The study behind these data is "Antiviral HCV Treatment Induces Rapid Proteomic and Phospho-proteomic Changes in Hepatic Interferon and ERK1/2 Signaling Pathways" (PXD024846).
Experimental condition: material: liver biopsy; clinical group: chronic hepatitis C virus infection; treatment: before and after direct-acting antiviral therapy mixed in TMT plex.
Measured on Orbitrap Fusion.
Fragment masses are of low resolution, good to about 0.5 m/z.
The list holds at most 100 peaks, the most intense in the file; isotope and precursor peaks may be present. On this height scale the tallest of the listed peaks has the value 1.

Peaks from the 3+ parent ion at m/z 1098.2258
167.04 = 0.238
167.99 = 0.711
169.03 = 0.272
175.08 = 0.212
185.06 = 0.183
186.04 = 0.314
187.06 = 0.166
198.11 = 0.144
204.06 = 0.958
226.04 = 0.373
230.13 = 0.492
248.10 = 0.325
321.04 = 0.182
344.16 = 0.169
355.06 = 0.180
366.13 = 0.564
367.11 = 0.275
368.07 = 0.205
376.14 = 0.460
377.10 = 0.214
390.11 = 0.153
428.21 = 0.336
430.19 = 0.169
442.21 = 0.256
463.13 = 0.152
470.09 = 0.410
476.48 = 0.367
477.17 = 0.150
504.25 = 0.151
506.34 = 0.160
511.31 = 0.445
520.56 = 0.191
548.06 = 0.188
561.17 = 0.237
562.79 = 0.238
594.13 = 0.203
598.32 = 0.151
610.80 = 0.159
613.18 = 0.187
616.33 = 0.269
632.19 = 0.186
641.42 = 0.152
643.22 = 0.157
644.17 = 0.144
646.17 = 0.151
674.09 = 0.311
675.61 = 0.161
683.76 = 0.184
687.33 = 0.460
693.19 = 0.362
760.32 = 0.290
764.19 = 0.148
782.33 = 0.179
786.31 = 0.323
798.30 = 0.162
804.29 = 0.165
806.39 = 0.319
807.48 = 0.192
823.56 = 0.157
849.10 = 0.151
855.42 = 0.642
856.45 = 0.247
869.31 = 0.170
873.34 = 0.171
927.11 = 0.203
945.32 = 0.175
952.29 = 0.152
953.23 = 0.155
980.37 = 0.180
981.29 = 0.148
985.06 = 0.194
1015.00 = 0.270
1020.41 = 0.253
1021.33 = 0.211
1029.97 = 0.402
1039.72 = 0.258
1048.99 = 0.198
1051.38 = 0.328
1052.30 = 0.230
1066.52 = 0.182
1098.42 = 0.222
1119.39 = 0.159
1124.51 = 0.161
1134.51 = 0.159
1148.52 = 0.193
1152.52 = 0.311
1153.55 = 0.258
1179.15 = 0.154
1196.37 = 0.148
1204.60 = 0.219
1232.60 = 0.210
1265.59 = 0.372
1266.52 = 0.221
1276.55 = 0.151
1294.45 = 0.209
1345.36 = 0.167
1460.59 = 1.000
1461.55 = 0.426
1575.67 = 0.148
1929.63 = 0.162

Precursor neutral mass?
Evaluating 3 × (m/z − 1.00728) gives 3291.656 Da.

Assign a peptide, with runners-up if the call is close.
(+229.16)-LVSSAVS(+79.97)PSIIPQEDPSQQFLQQSLER
Match probability: 99%

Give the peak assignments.
mz,ion
175.08,y1
442.21,b2
504.25,y4
598.32,b4-H2O
616.33,b4
632.19,y5
687.33,b5
760.32,y6
786.31,b6
855.42,b7-H3PO4
856.45,b7-H3PO4 iso1
873.34,y7
953.23,b7
1020.41,y8
1119.39,b9-H2O
1148.52,y9
1152.52,b10-H3PO4
1153.55,b10-H3PO4 iso1
1232.60,b10-H2O
1265.59,b11-H3PO4
1266.52,b11-H3PO4 iso1
1276.55,y10
1294.45,y22-H2O 2+
1460.59,y12
1461.55,y12 iso1
1575.67,y13

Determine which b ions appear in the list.
b2, b4, b5, b6 and b7.

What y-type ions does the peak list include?
y1, y4, y5, y6, y7, y8, y9, y10, y12 and y13.

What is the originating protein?
Integrator complex subunit 4 (INTS4, Q96HW7), residues 594 to 620.